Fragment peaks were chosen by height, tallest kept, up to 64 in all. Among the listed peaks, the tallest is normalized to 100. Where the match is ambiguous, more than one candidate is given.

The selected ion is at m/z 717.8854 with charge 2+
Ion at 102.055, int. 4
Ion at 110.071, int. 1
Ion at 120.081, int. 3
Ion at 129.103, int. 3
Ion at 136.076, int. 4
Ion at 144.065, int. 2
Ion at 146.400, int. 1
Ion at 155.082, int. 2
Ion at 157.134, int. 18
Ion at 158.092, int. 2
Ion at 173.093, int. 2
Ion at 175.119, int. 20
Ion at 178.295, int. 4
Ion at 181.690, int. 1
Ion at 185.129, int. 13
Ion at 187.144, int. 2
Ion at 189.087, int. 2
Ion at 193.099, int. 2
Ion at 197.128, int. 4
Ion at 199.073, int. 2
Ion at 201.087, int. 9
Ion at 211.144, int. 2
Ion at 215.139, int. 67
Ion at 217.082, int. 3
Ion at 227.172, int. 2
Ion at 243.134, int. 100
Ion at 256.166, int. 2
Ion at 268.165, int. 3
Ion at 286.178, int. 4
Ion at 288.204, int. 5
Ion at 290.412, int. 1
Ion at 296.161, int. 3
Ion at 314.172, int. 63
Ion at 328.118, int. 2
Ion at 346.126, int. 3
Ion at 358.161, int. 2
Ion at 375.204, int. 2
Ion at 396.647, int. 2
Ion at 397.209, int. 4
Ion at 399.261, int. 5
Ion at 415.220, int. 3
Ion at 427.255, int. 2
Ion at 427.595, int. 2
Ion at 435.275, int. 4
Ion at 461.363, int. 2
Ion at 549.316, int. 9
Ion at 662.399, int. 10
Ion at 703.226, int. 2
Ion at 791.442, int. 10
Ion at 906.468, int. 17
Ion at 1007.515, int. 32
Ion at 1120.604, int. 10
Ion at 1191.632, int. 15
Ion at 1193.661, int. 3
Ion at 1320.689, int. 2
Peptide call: LEALTDEINFLR with an M+1 precursor
Probability: 90%
Modifications: none
Formula: C64H104N16O21
Calculated monoisotopic mass: 1432.7562 Da
Neutral mass: 1433.756 Da (M+1 peak)
Residues whose order the peaks leave open: none
Peaks accounted for:
Ion at 102.055, int. 4 [Imm-E]
Ion at 110.071, int. 1 [?]
Ion at 120.081, int. 3 [Imm-F]
Ion at 129.103, int. 3 [?]
Ion at 136.076, int. 4 [?]
Ion at 144.065, int. 2 [?]
Ion at 146.400, int. 1 [?]
Ion at 155.082, int. 2 [?]
Ion at 157.134, int. 18 [internal AL-28]
Ion at 158.092, int. 2 [y1-17]
Ion at 173.093, int. 2 [internal EA-28]
Ion at 175.119, int. 20 [y1]
Ion at 178.295, int. 4 [?]
Ion at 181.690, int. 1 [?]
Ion at 185.129, int. 13 [internal AL]
Ion at 187.144, int. 2 [?]
Ion at 189.087, int. 2 [internal TD-28]
Ion at 193.099, int. 2 [?]
Ion at 197.128, int. 4 [?]
Ion at 199.073, int. 2 [internal TD-18]
Ion at 201.087, int. 9 [internal EA]
Ion at 211.144, int. 2 [?]
Ion at 215.139, int. 67 [a2]
Ion at 217.082, int. 3 [internal TD]
Ion at 227.172, int. 2 [?]
Ion at 243.134, int. 100 [b2]
Ion at 256.166, int. 2 [?]
Ion at 268.165, int. 3 [?]
Ion at 286.178, int. 4 [a3]
Ion at 288.204, int. 5 [y2]
Ion at 290.412, int. 1 [?]
Ion at 296.161, int. 3 [b3-18]
Ion at 314.172, int. 63 [b3]
Ion at 328.118, int. 2 [?]
Ion at 346.126, int. 3 [internal TDE]
Ion at 358.161, int. 2 [internal DEI]
Ion at 375.204, int. 2 [internal INF]
Ion at 396.647, int. 2 [?]
Ion at 397.209, int. 4 [?]
Ion at 399.261, int. 5 [a4]
Ion at 415.220, int. 3 [internal EALT]
Ion at 427.255, int. 2 [b4]
Ion at 427.595, int. 2 [?]
Ion at 435.275, int. 4 [y3]
Ion at 461.363, int. 2 [?]
Ion at 549.316, int. 9 [y4]
Ion at 662.399, int. 10 [y5]
Ion at 703.226, int. 2 [?]
Ion at 791.442, int. 10 [y6]
Ion at 906.468, int. 17 [y7]
Ion at 1007.515, int. 32 [y8]
Ion at 1120.604, int. 10 [y9]
Ion at 1191.632, int. 15 [y10]
Ion at 1193.661, int. 3 [?]
Ion at 1320.689, int. 2 [y11]

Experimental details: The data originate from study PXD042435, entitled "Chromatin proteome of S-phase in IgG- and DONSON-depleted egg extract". The sample was prepared from Xenopus laevis. Sample details: material: egg extract replicating chromatin; fraction: band 09. Digest: trypsin. The experiment used Orbitrap Fusion Lumos as its mass spectrometer.